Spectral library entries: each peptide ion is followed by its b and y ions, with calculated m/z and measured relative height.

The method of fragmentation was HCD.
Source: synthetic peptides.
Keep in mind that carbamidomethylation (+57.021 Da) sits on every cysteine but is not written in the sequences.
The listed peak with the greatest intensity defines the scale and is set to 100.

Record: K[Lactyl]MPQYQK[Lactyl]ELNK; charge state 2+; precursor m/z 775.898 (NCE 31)
> m/z:1219.6317, int:100.0, annotation:y9
> m/z:610.3195, int:75.2, annotation:y9 2+
> m/z:994.5204, int:40.2, annotation:y7
> m/z:332.1638, int:29.7, annotation:b2
> m/z:261.1557, int:22.4, annotation:y2
> m/z:147.1128, int:17.3, annotation:y1
> m/z:703.3985, int:17.0, annotation:y5
> m/z:374.2398, int:13.0, annotation:y3
> m/z:561.7931, int:8.2, annotation:y8 2+
> m/z:831.4570, int:8.2, annotation:y6
> m/z:503.2824, int:6.1, annotation:y4
> m/z:848.3971, int:5.2, annotation:b6
> m/z:1122.5790, int:5.1, annotation:y8
> m/z:429.2166, int:4.1, annotation:b3
> m/z:675.8397, int:3.7, annotation:y10 2+
> m/z:1350.6722, int:3.3, annotation:y10
> m/z:1048.5132, int:2.2, annotation:b7
> m/z:557.2752, int:2.0, annotation:b4
> m/z:524.7603, int:1.9, annotation:b7 2+
> m/z:1177.5558, int:1.0, annotation:b8
> m/z:352.2029, int:0.4, annotation:y5 2+

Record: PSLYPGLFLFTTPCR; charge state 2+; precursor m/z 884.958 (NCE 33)
> m/z:1308.6769, int:100.0, annotation:y11
> m/z:298.1761, int:29.8, annotation:b3
> m/z:1041.5186, int:15.4, annotation:y8
> m/z:185.0921, int:14.9, annotation:b2
> m/z:781.3661, int:10.3, annotation:y6
> m/z:894.4502, int:9.6, annotation:y7
> m/z:1471.7402, int:9.2, annotation:y12
> m/z:1211.6241, int:8.9, annotation:y10
> m/z:432.2024, int:5.9, annotation:y3
> m/z:461.2395, int:5.7, annotation:b4
> m/z:634.2977, int:5.3, annotation:y5
> m/z:175.1190, int:4.3, annotation:y1
> m/z:654.8421, int:3.7, annotation:y11 2+
> m/z:1584.8243, int:3.1, annotation:y13
> m/z:1154.6027, int:2.8, annotation:y9
> m/z:533.2501, int:2.4, annotation:y4
> m/z:1671.8563, int:1.7, annotation:y14
> m/z:615.3137, int:1.4, annotation:b6
> m/z:736.3738, int:1.2, annotation:y12 2+
> m/z:558.2922, int:1.2, annotation:b5
> m/z:875.4662, int:1.0, annotation:b8

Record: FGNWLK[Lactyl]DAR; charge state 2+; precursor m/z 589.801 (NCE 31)
> m/z:175.1190, int:100.0, annotation:y1
> m/z:246.1561, int:33.5, annotation:y2
> m/z:561.2991, int:24.0, annotation:y4
> m/z:674.3832, int:18.2, annotation:y5
> m/z:319.1401, int:13.9, annotation:b3
> m/z:860.4625, int:11.0, annotation:y6
> m/z:361.1830, int:7.7, annotation:y3
> m/z:205.0972, int:7.7, annotation:b2
> m/z:1031.5269, int:7.2, annotation:y8
> m/z:467.2269, int:7.1, annotation:b7 2+
> m/z:1004.4836, int:4.3, annotation:b8
> m/z:974.5054, int:3.4, annotation:y7
> m/z:933.4465, int:2.6, annotation:b7
> m/z:430.7349, int:2.4, annotation:y6 2+
> m/z:281.1532, int:0.6, annotation:y4 2+
> m/z:618.3035, int:0.5, annotation:b5

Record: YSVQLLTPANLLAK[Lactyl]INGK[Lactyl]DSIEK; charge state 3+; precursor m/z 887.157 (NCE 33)
> m/z:962.4789, int:100.0, annotation:y8
> m/z:1075.5630, int:69.0, annotation:y9
> m/z:1346.7162, int:59.8, annotation:y11
> m/z:848.4360, int:43.7, annotation:y7
> m/z:1275.6791, int:40.5, annotation:y10
> m/z:591.2985, int:28.5, annotation:y5
> m/z:591.3137, int:28.5, annotation:b5
> m/z:476.2715, int:24.6, annotation:y4
> m/z:1459.8003, int:18.5, annotation:y12
> m/z:805.4454, int:18.3, annotation:b7
> m/z:1087.5782, int:17.6, annotation:b10
> m/z:704.3978, int:15.6, annotation:b6
> m/z:1200.6624, int:14.8, annotation:b11
> m/z:276.1554, int:14.7, annotation:y2
> m/z:478.2296, int:12.8, annotation:b4
> m/z:791.4146, int:11.1, annotation:y6
> m/z:251.1026, int:9.8, annotation:b2
> m/z:147.1128, int:9.0, annotation:y1
> m/z:1384.7834, int:6.5, annotation:b13
> m/z:389.2395, int:6.2, annotation:y3
> m/z:973.5353, int:4.4, annotation:b9
> m/z:638.3432, int:3.4, annotation:y10 2+
> m/z:928.0122, int:3.3, annotation:y16 2+
> m/z:350.1711, int:3.1, annotation:b3
> m/z:1313.7463, int:3.1, annotation:b12
> m/z:1572.8843, int:2.3, annotation:y13
> m/z:1686.9272, int:1.3, annotation:y14

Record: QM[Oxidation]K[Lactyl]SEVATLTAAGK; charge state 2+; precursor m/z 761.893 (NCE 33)
> m/z:732.4250, int:100.0, annotation:y8
> m/z:1047.5681, int:91.1, annotation:y11
> m/z:447.2562, int:81.5, annotation:y5
> m/z:204.1343, int:81.1, annotation:y2
> m/z:275.1714, int:74.1, annotation:y3
> m/z:276.1013, int:62.5, annotation:b2
> m/z:346.2085, int:60.4, annotation:y4
> m/z:831.4935, int:58.1, annotation:y9
> m/z:661.3879, int:58.0, annotation:y7
> m/z:1247.6842, int:56.0, annotation:y12
> m/z:960.5360, int:55.1, annotation:y10
> m/z:560.3402, int:39.0, annotation:y6
> m/z:147.1128, int:29.4, annotation:y1
> m/z:862.3975, int:12.0, annotation:b7
> m/z:482.2262, int:11.6, annotation:b8 2+
> m/z:476.2173, int:8.7, annotation:b3
> m/z:791.3604, int:6.0, annotation:b6

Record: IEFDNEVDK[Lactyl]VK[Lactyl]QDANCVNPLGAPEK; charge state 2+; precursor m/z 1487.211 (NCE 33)
> m/z:373.2082, int:100.0, annotation:y3
> m/z:711.4036, int:83.5, annotation:y7
> m/z:501.2667, int:61.4, annotation:y5
> m/z:825.4465, int:35.3, annotation:y8
> m/z:444.2453, int:29.1, annotation:y4
> m/z:1414.1582, int:26.0, annotation:b24 2+
> m/z:243.1339, int:16.4, annotation:b2
> m/z:276.1554, int:11.8, annotation:y2
> m/z:147.1128, int:10.8, annotation:y1

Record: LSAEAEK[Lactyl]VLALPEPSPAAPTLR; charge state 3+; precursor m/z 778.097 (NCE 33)
> m/z:909.5153, int:100.0, annotation:y9
> m/z:1135.6106, int:67.2, annotation:y11
> m/z:363.2189, int:55.3, annotation:y7 2+
> m/z:725.4304, int:50.0, annotation:y7
> m/z:900.4673, int:21.2, annotation:b8
> m/z:455.2613, int:19.6, annotation:y9 2+
> m/z:486.3035, int:19.3, annotation:y4
> m/z:175.1190, int:17.1, annotation:y1
> m/z:557.3406, int:13.8, annotation:y5
> m/z:1084.5885, int:12.6, annotation:b10
> m/z:401.2031, int:12.3, annotation:b4
> m/z:812.4625, int:12.0, annotation:y8
> m/z:801.3989, int:10.7, annotation:b7
> m/z:201.1234, int:9.1, annotation:b2
> m/z:1038.5579, int:9.1, annotation:y10
> m/z:628.3777, int:8.0, annotation:y6
> m/z:1013.5513, int:7.7, annotation:b9
> m/z:601.2828, int:6.0, annotation:b6
> m/z:1294.7253, int:5.5, annotation:b12
> m/z:406.7349, int:5.4, annotation:y8 2+
> m/z:624.8510, int:3.8, annotation:y12 2+
> m/z:972.5198, int:3.5, annotation:b19 2+
> m/z:1066.5835, int:3.5, annotation:y20 2+
> m/z:450.7373, int:3.2, annotation:b8 2+
> m/z:568.3090, int:3.1, annotation:y11 2+
> m/z:1248.6947, int:3.0, annotation:y12
> m/z:472.2402, int:2.9, annotation:b5

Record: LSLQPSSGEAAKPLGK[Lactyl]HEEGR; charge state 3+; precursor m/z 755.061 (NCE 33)
> m/z:911.4581, int:100.0, annotation:y17 2+
> m/z:1094.5588, int:73.0, annotation:y9
> m/z:201.1234, int:18.0, annotation:b2
> m/z:1222.6538, int:12.0, annotation:y10
> m/z:862.9318, int:10.8, annotation:y16 2+
> m/z:819.4157, int:9.3, annotation:y15 2+
> m/z:884.4221, int:8.2, annotation:y7
> m/z:627.2845, int:7.1, annotation:y5
> m/z:1293.6909, int:7.1, annotation:y11
> m/z:1364.7280, int:6.7, annotation:y12
> m/z:547.7831, int:6.5, annotation:y9 2+
> m/z:232.1404, int:6.2, annotation:y2
> m/z:314.2074, int:5.3, annotation:b3
> m/z:442.2660, int:4.6, annotation:b4
> m/z:775.8997, int:4.5, annotation:y14 2+
> m/z:361.1830, int:4.4, annotation:y3
> m/z:682.8677, int:4.0, annotation:y12 2+
> m/z:611.8306, int:4.0, annotation:y10 2+
> m/z:490.2256, int:3.2, annotation:y4
> m/z:997.5061, int:2.8, annotation:y8
> m/z:175.1190, int:2.8, annotation:y1
> m/z:975.4874, int:2.5, annotation:y18 2+
> m/z:747.3890, int:2.3, annotation:y13 2+
> m/z:647.3491, int:2.2, annotation:y11 2+
> m/z:1075.5454, int:2.1, annotation:y20 2+
> m/z:827.4006, int:1.7, annotation:y6
> m/z:1550.7921, int:1.5, annotation:y14
> m/z:1032.0294, int:1.5, annotation:y19 2+
> m/z:314.1459, int:1.3, annotation:y5 2+
> m/z:1493.7706, int:1.3, annotation:y13
> m/z:442.7147, int:0.8, annotation:y7 2+
> m/z:181.0951, int:0.8, annotation:y3 2+